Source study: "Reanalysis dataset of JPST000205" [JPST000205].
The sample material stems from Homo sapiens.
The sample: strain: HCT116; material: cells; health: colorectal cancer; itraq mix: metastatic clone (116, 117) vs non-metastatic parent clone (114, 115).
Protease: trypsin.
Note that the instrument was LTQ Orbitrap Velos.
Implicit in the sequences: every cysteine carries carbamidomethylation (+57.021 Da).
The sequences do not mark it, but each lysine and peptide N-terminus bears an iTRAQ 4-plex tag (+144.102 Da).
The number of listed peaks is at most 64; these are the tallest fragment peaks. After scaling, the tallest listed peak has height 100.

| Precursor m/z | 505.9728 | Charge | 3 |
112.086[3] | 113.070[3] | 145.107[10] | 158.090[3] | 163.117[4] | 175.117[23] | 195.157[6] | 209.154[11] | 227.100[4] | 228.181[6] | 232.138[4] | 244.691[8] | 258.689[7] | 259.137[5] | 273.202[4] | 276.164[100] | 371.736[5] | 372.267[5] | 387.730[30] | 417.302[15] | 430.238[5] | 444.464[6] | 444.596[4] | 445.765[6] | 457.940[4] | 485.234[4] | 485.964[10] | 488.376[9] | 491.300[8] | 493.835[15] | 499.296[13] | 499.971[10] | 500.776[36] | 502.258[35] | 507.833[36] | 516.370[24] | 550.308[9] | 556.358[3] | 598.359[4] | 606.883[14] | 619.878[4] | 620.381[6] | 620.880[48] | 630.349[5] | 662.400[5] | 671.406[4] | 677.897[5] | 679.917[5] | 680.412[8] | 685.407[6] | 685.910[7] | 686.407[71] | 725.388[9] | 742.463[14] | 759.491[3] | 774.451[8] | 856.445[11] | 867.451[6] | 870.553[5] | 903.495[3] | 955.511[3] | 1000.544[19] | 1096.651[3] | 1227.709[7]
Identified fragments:
  276.164 y2
  620.880 b7++
  500.776 y7++
  507.833 b5++
  502.258 y4
  387.730 y5++
  516.370 b2
  175.117 y1
  1000.544 y7
  417.302 b1
  742.463 b4
  499.296 int PEK
  209.154 b1++
  499.971 p-H2O+++
  145.107 cleaved tag
  550.308 y8++
  725.388 int PEKPE
  488.376 a2
  774.451 y5
  258.689 b2++
  662.400 b8-H2O++
  259.137 y2-NH3
  371.736 b4++
  227.100 int PE
  598.359 int VPEK
  671.406 b8++
  485.234 y4-NH3
  903.495 y6
  556.358 b6++
  158.090 y1-NH3
  112.086 R-NH3 immonium
Peptide call: KVPEKPETR
Confidence: 90%
Elemental formula: C59[13C]9H118N17[15N]3O18
Theoretical neutral mass: 1514.9146 Da
Bonds covered: 8 of 8
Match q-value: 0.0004
From protein: Spliceosome associated factor 3, U4/U6 recycling protein (SART3, Q15020)
Protein positions: 882-890
Protein's organism: Homo sapiens